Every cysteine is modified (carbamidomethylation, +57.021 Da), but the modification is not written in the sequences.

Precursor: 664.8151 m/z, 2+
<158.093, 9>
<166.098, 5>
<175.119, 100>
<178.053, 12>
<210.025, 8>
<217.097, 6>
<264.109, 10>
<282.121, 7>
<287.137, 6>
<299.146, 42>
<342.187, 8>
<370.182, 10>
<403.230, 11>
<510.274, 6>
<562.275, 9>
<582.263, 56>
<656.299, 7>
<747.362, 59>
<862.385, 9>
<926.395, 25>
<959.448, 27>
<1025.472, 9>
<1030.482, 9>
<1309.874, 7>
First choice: [+27.9949]-NRAPDSGAEVER (85%); anything else (15%)
Calculated monoisotopic mass: 1327.6117 Da
Precursor error: +3.0 ppm
Intensity explained: 86%
Bond coverage: 7 of 11
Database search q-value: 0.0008
From protein: Microtubule-associated protein 1A (Map1a, Q9QYR6)
Protein positions: 606-617
Residues whose order the peaks leave open: N1-R2, S6-E9
Assignments: y(1)-NH3 at 158.093, y(1) at 175.119, b(2)-NH3 at 282.121, y(2)-NH3 at 287.137, b(2) at 299.146, a(3) at 342.187, b(3) at 370.182, y(3) at 403.230, b(5) at 582.263, prec-NH3++ at 656.299, y(7) at 747.362, y(8) at 862.385, b(9) at 926.395, y(9) at 959.448, b(10) at 1025.472, y(10) at 1030.482

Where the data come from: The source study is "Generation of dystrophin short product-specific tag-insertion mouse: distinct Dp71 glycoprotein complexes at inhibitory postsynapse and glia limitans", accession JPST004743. Sample species: Mus musculus. Protease: trypsin. Fragment spectra were generated by HCD and measured on Q Exactive.